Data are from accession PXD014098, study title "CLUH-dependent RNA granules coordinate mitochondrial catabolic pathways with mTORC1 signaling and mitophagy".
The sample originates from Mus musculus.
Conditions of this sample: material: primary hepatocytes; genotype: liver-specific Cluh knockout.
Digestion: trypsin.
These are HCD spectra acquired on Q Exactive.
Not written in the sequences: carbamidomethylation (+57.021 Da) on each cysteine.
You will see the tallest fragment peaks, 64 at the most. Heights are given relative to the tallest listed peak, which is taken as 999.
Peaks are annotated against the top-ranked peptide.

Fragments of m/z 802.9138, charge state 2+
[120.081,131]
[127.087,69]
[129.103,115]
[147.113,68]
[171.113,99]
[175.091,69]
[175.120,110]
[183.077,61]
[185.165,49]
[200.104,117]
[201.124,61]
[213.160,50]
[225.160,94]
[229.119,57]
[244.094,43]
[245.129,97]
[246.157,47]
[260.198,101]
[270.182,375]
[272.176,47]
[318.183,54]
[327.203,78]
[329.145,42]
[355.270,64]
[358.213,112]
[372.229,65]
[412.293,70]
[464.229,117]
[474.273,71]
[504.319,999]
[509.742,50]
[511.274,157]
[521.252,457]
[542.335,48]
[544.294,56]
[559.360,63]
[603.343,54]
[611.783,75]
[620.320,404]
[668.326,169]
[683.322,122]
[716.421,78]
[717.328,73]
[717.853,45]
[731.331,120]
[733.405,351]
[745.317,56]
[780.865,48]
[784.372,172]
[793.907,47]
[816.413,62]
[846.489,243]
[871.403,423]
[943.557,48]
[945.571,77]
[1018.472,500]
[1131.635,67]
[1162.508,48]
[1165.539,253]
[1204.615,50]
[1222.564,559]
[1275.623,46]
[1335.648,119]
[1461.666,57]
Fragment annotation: y1 175.12 | y2 246.16 | y4 511.27 | y6 683.32 | y7 784.37 | y8 871.40 | y9 1018.47 | y9(2+) 509.74 | y10 1165.54 | y11 1222.56 | y11(2+) 611.78 | y12 1335.65 | y12(2+) 668.33 | b2 171.11 | b3 270.18 | b7-18 716.42 | prec-18(2+) 793.91 | VL-28 internal 185.17 | VL internal 213.16 | DQ internal 244.09 | LGF internal 318.18 | GVLG internal 327.20 | Imm-F 120.08
Top hit: LGVLGFFSTGDQHAR
Certainty: 0.99
PTMs: none | Molecular formula: C72H109N21O21 | Calculated mass: 1603.8107 Da | Share of listed intensity explained: 43% | Bond coverage: 11 of 14 | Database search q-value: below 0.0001 | Measured neutral mass: 1603.813 Da | Residues the ladder does not order: L1-G2, G10-D11, Q12-H13
Probable co-eluting peptide: AMQDAEVSKSDIGEVILVGGMTR (3+), giving y4 464.23 | y5 521.25 | y6 620.32 | y7 733.41 | b7 745.32 | y8 846.49 | b11 1162.51